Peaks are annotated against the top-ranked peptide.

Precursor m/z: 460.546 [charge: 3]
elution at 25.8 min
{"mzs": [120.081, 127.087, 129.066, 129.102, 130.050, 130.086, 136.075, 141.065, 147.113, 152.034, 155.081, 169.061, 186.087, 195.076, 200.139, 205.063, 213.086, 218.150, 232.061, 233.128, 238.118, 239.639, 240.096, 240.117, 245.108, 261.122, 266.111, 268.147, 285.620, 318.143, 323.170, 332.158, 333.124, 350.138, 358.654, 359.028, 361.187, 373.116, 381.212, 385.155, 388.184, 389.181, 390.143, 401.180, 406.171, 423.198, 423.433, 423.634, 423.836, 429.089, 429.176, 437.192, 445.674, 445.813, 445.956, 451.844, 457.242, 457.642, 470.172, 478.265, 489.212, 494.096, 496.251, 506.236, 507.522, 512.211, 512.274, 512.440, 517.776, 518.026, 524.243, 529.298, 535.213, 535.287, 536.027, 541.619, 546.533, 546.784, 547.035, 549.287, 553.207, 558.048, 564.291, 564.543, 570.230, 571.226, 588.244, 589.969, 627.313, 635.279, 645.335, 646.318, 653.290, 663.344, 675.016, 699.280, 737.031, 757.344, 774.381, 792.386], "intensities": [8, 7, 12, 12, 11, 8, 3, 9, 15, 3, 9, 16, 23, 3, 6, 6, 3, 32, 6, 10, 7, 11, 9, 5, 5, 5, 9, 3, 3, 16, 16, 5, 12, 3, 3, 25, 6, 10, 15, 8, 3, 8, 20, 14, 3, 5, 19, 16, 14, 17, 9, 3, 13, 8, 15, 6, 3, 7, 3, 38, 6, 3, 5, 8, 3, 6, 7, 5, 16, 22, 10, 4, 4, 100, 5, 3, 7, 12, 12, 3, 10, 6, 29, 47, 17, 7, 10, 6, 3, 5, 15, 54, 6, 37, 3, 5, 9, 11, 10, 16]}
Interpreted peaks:
ion	m/z
y1	147.11
y2	218.15
y3	381.21
y4	478.27
y4 2+	239.64
y5	535.29
y5 2+	268.15
y6	663.34
y7	792.39
b2	186.09
b3	333.12
b4	390.14
b6	588.24
y1-H2O	129.10
y1-NH3	130.09
y2-H2O	200.14
y6-NH3	646.32
y7-H2O	774.38
y7-NH3 2+	388.18
y12-NH3 2+	653.29
b2-NH3	169.06
b4-NH3	373.12
b5-CH4SO	423.20
b5-NH3	470.17
b6-CH4SO	524.24
b6-H2O	570.23
b7-H2O	699.28
GP-CO internal	127.09
GP internal	155.08
M[+15.9949]G internal	205.06
PY-CO internal	233.13
PY internal	261.12
GPY internal	318.14
PYA internal	332.16
GPYA internal	389.18
Imm-Y	136.08
First choice: GQM[+15.9949]GPTEQGPYAK [0.99]
PTMs: oxidation on M3; Protein match: Chloride channel CLIC-like protein 1 (CLCC1, Q96S66); Location: 402-414; Stretches of unproven order: G1-Q2, P5-T6

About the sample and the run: Sample species: Homo sapiens. Proteolysis was carried out with trypsin. Note that fragmentation was by HCD.